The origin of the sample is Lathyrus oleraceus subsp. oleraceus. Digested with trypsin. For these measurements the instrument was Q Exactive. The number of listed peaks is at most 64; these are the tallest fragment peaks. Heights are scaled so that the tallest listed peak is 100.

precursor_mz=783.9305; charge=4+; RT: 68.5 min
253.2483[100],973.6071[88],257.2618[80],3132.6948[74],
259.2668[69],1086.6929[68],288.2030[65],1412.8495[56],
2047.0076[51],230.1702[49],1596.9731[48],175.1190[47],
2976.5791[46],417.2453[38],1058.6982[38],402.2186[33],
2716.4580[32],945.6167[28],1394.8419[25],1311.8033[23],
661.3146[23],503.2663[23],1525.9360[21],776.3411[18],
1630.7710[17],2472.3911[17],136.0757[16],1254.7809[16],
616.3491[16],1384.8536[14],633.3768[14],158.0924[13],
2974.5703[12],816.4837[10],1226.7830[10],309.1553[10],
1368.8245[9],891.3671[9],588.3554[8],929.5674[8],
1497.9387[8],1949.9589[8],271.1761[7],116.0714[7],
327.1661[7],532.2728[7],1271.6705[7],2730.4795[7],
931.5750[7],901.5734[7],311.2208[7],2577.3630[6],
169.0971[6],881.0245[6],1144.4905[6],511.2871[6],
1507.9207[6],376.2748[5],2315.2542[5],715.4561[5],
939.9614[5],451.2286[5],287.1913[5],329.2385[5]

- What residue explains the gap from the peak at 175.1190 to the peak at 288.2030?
  Gap: 113.0840 | Match: leucine or isoleucine (L/I) | Residue mass: 113.0841

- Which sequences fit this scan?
  [+229.1629]-GDTIK[+229.1629]LPAGTIAYLVNRDDEDELR
Posterior probability: 99%
Could also be: none

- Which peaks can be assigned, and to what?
  973.61 b5+; 3132.69 p+; 1086.69 b6+; 288.20 y2+; 1412.85 b10+; 2047.01 y18+; 230.17 cleaved tag; 1596.97 b12+; 175.12 y1+; 417.25 y3+; 1058.70 a6+; 402.22 b2+; 2716.46 b21+; 945.62 a5+; 1394.84 b10-H2O+; 1311.80 b9+; 661.31 y5+; 503.27 b3+; 1525.94 b11+; 776.34 y6+; 2472.39 b19+; 136.08 imm. Y; 1254.78 b8+; 616.35 b4+; 1384.85 a10+; 158.09 y1-NH3+; 1226.78 a8+; 891.37 y7+; 588.36 a4+; 1497.94 a11+; 1949.96 y17+; 271.18 y2-NH3+; 327.17 internal PAGT; 532.27 y4+; 169.10 internal PA; 1144.49 y9-NH3+; 511.29 internal PAGTIA; 1507.92 b11-H2O+; 939.96 y16++; 287.19 b1+

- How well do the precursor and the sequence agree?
  Compared with the calculated m/z (783.9290), the error amounts to +1.9 ppm.

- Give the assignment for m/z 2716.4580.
  Ion b21+ is the peak at m/z 2716.4580: the first 21 residues (GDTIKLPAGTIAYLVNRDDED), charge 1+.